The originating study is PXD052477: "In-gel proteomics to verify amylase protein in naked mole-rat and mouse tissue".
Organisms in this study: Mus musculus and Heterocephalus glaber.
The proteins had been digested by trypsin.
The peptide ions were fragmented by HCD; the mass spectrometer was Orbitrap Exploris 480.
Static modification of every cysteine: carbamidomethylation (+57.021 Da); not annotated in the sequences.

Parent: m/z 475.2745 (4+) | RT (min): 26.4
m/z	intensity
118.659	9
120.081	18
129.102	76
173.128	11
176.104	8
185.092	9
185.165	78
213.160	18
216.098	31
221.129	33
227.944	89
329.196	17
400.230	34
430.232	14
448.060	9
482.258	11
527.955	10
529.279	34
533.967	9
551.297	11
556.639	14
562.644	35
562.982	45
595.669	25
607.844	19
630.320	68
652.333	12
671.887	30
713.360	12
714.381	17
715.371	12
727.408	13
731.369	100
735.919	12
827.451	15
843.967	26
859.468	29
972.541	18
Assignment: IVSQQKLELKTTEAGPR
Posterior probability: 99%
Modified residues: none
Chemical formula: C82H144N24O27
Precursor mass error: +3.0 ppm
Bonds covered: 13 of 16
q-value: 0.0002
Source protein: Microsomal triglyceride transfer protein large subunit (MTTP, G5AP62)
Protein positions: 250-266
Precursor neutral mass: 1897.069 Da
Peaks accounted for:
y7 731.369
a2 185.165
y6 630.320
y15+++ M+1 562.982
y15+++ 562.644
y4 400.230
y5 529.279
int. SQ 216.098
y12++ 671.887
y8 859.468
y16+++ 595.669
y11++ 607.844
b2 213.160
y9 972.541
y3 329.196
y8++ 430.232
y13-NH3++ 727.408
y7-H2O 713.360
y13++ 735.919
y10++ 551.297